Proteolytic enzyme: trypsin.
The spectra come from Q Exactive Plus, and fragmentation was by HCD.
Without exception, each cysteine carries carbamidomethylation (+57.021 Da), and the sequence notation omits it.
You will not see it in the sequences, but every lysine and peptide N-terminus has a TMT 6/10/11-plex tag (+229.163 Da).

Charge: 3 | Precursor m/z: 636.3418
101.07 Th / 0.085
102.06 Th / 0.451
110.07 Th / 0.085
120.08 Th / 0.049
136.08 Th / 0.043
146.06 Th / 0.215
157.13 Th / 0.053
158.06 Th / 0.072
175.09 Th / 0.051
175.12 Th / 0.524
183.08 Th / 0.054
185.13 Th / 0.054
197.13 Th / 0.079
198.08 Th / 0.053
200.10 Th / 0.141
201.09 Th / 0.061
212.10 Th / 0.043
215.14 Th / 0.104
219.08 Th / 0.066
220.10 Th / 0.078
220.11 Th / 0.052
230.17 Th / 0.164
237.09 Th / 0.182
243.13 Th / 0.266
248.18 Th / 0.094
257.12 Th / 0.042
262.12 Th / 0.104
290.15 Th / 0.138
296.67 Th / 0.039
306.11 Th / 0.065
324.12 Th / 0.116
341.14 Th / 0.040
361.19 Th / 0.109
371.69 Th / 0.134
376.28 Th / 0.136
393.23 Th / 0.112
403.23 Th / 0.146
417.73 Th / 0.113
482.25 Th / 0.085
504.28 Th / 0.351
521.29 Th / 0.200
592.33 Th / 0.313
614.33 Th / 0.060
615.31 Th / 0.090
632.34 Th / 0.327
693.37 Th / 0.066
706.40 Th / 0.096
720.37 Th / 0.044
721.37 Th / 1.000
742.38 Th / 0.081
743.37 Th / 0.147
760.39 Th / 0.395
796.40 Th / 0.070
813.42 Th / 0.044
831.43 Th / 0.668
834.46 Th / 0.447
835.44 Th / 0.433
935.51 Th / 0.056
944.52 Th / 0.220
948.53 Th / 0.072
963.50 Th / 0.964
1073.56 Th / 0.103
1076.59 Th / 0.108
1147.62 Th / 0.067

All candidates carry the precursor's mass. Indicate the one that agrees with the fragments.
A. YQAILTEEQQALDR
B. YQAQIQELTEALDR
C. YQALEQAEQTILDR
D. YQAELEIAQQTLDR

Answer: D, YQAELEIAQQTLDR. How many b and y ions match? 6 for A, 6 for B, 8 for C and 17 for D.

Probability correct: 99%
Peak labels: {"175.12": "y1", "290.15": "y2", "403.23": "y3", "504.28": "y4", "632.34": "y5", "760.39": "y6", "831.43": "y7", "944.52": "y8", "1073.56": "y9", "393.23": "b1", "521.29": "b2", "592.33": "b3", "721.37": "b4", "834.46": "b5", "963.50": "b6", "1076.59": "b7", "1147.62": "b8", "614.33": "y5-H2O", "615.31": "y5-NH3", "742.38": "y6-H2O", "743.37": "y6-NH3", "371.69": "y6-H2O^2", "813.42": "y7-H2O", "693.37": "a4", "935.51": "a6", "157.13": "internal IA-CO", "183.08": "internal AE-H2O", "185.13": "internal IA", "197.13": "internal TL-H2O", "200.10": "internal QA", "201.09": "internal AE", "215.14": "internal TL", "243.13": "internal EL", "257.12": "internal QQ", "101.07": "imm. Q", "102.06": "imm. E", "136.08": "imm. Y", "230.17": "cleaved tag"}